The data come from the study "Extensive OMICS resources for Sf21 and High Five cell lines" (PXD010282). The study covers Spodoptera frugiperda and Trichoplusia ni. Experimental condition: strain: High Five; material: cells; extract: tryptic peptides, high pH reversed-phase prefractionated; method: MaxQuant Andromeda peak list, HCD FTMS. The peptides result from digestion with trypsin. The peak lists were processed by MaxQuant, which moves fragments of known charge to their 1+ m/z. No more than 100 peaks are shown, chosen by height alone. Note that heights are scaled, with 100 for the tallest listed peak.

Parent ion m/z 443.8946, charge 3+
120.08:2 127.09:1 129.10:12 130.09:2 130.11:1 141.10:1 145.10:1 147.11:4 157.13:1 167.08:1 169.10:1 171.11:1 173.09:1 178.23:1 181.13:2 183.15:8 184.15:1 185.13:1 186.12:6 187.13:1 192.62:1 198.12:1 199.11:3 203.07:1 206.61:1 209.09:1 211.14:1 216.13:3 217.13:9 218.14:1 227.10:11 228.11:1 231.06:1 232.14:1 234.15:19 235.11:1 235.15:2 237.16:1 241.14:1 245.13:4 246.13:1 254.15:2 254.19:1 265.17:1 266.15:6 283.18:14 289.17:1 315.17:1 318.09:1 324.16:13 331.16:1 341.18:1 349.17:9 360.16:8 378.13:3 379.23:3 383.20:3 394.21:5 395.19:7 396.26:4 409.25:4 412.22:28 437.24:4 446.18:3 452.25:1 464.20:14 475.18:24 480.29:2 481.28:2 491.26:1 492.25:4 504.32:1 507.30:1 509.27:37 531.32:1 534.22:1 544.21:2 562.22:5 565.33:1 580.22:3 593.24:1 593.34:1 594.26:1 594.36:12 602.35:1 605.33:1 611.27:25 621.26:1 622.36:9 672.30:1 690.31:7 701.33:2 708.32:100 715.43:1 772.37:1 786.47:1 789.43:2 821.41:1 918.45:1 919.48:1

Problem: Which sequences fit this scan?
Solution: GKPEPIPFDDSK
Estimated probability: 0.99

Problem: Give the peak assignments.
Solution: 120.08 = Imm-F; 129.10 = y1-H2O; 130.09 = y1-NH3; 130.11 = y1-H2O isotope; 147.11 = y1; 169.10 = b2-NH3; 183.15 = internal PI-CO; 184.15 = internal PI-CO isotope; 186.12 = b2; 187.13 = b2 isotope; 199.11 = internal PE-CO; 203.07 = internal DS; 206.61 = b4++; 209.09 = internal PE-H2O; 211.14 = internal PI; 216.13 = y2-H2O; 217.13 = internal PF-CO; 218.14 = internal PF-CO isotope; 227.10 = internal PE; 228.11 = internal PE isotope; 231.06 = internal DD; 234.15 = y2; 235.15 = y2 isotope; 245.13 = internal PF; 246.13 = internal PF isotope; 265.17 = b3-H2O; 266.15 = b3-NH3; 283.18 = b3; 318.09 = internal DDS; 324.16 = internal PEP; 331.16 = y3-H2O; 349.17 = y3; 360.16 = internal PFD; 378.13 = internal FDD; 394.21 = b4-H2O; 395.19 = b4-NH3; 412.22 = b4; 437.24 = internal PEPI; 452.25 = internal KPEP; 464.20 = y4; 475.18 = internal PFDD; 481.28 = a5; 492.25 = b5-NH3; 509.27 = b5; 562.22 = internal PFDDS; 594.36 = a6; 605.33 = b6-NH3; 611.27 = y5; 622.36 = b6; 690.31 = y6-H2O; 708.32 = y6; 821.41 = y7; 918.45 = y8

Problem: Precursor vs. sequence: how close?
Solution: Calc. m/z 443.8944, error +0.6 ppm.

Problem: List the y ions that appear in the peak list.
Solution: y1, y2, y3, y4, y5, y6, y7 and y8.